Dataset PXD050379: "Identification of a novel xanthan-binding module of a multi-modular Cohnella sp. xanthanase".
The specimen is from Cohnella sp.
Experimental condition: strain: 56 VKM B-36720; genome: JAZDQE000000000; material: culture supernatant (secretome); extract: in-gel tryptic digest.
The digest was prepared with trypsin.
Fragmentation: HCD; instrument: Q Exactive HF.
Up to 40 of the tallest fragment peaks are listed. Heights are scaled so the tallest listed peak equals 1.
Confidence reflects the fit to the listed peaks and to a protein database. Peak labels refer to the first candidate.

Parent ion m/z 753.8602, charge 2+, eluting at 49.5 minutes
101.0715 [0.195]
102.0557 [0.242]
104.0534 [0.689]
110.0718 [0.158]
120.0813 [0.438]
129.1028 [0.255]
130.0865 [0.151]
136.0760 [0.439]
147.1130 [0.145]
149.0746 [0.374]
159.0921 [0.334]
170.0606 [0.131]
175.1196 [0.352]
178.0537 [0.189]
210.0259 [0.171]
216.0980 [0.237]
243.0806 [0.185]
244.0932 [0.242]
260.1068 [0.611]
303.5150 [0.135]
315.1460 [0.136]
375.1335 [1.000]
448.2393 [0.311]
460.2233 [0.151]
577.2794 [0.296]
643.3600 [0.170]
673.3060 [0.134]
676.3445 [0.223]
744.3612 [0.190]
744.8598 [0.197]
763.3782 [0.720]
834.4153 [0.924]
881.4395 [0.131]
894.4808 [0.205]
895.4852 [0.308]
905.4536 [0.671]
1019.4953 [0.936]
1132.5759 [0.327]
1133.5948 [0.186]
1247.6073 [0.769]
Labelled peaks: 175.1196 y1 | 448.2393 y4 | 577.2794 y5 | 676.3445 y6 | 763.3782 y7 | 834.4153 y8 | 905.4536 y9 | 1019.4953 y10 | 1132.5759 y11 | 1247.6073 y12 | 260.1068 b2 | 375.1335 b3 | 243.0806 b2-NH3 | 216.0980 int. QD-CO | 244.0932 int. QD | 101.0715 immonium Q | 102.0557 immonium E | 104.0534 immonium M
Peptide call: MQDLNAASVEAAMR (very strong, 99%)
PTMs: none | Chemical formula: C60H103N19O22S2 | Intensity explained: 65% | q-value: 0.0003